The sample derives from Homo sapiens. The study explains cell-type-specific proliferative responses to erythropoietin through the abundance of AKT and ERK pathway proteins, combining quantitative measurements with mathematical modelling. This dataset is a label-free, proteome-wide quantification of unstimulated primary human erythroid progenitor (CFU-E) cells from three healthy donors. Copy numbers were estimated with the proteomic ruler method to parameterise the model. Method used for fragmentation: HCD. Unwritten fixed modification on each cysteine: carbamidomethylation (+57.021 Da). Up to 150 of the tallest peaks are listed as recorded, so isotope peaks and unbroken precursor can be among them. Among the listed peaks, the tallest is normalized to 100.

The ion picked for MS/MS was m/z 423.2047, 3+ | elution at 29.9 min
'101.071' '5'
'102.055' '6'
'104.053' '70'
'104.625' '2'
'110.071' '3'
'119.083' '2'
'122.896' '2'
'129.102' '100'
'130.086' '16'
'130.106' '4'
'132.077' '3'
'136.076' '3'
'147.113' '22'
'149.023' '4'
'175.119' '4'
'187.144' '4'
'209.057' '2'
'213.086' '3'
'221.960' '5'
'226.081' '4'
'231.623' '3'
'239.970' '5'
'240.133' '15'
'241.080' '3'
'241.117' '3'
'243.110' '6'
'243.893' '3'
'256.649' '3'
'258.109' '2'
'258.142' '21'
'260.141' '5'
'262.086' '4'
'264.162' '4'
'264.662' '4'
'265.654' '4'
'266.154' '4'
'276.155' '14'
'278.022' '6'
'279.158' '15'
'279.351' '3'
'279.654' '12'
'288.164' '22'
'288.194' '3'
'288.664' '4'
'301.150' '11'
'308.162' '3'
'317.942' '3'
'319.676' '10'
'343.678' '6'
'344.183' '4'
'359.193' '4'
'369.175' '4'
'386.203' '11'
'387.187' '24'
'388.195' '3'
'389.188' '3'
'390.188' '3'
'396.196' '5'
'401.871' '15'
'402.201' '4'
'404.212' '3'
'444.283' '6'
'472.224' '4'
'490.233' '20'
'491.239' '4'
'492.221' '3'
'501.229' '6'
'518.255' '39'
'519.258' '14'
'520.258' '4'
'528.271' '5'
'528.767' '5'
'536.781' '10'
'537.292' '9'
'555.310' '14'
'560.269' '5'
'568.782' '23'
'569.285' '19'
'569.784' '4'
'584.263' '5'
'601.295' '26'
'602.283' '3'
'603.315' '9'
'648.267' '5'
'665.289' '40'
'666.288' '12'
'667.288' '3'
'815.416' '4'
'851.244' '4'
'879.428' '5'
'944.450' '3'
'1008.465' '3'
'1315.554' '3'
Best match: MKETIM[+15.9949]NQEK, probability 0.99
Elemental formula: C51H90N14O19S2; Calculated monoisotopic mass: 1266.5948 Da; Precursor mass error: -2.0 ppm; Cleavages seen: 9 of 9; Taxon: Homo sapiens; Measured neutral mass: 1266.592 Da
Peak assignments:
101.07 → Q immonium
102.06 → E immonium
104.05 → M immonium
129.10 → y1-H2O
130.09 → y1-NH3
130.11 → y1-H2O isotope
147.11 → y1
243.11 → NQ internal
258.11 → QE internal
258.14 → y2-H2O
260.14 → b2
262.09 → M[+15.9949]N internal
276.16 → y2
344.18 → ETI internal
359.19 → KET internal
386.20 → y3-H2O
387.19 → y3-NH3
389.19 → b3
401.87 → p-CH4SO+++
404.21 → y3
472.22 → b4-H2O
490.23 → b4
491.24 → b4 isotope
501.23 → y4-NH3
518.26 → y4
519.26 → y4 isotope
520.26 → y4 2nd isotope
536.78 → y9-CH4SO++
560.27 → y9-NH3++
568.78 → y9++
569.29 → y9++ isotope
569.78 → y9++ 2nd isotope
601.30 → y5-CH4SO
603.32 → b5
648.27 → y5-NH3
665.29 → y5
666.29 → y5 isotope
667.29 → y5 2nd isotope
879.43 → y7
1008.47 → y8